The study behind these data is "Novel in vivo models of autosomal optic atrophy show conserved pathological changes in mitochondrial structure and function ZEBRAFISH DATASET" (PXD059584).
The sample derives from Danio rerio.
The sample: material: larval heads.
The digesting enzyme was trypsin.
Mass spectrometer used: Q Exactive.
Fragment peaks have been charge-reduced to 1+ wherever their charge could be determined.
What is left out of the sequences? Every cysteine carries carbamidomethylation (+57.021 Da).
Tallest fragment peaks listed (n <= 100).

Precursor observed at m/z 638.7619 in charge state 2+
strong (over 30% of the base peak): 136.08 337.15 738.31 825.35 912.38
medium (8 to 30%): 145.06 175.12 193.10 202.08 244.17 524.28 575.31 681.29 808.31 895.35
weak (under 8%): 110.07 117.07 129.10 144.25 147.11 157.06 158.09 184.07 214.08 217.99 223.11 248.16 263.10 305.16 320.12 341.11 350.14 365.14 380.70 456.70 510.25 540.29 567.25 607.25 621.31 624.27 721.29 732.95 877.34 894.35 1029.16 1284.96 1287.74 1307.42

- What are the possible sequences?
  SGGYSSGGGYRDN
Confidence: 99%

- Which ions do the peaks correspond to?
  - 567.25: y4
- 624.27: y5
- 681.29: y6
- 738.31: y7
- 825.35: y8
- 912.38: y9
- 456.70: y9²⁺
- 145.06: b2
- 202.08: b3
- 365.14: b4
- 607.25: y5-NH3
- 721.29: y7-NH3
- 808.31: y8-NH3
- 895.35: y9-NH3
- 184.07: b3-H2O
- 117.07: a2
- 337.15: a4
- 136.08: immonium Y

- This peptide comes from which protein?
  Cold inducible RNA binding protein b isoform X1 (cirbpb, A0AC58IF24), residues 170 to 182.

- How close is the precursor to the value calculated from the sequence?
  A theoretical m/z of 638.7631 puts the error at -1.8 ppm.

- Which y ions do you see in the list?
  y4, y5, y6, y7, y8 and y9.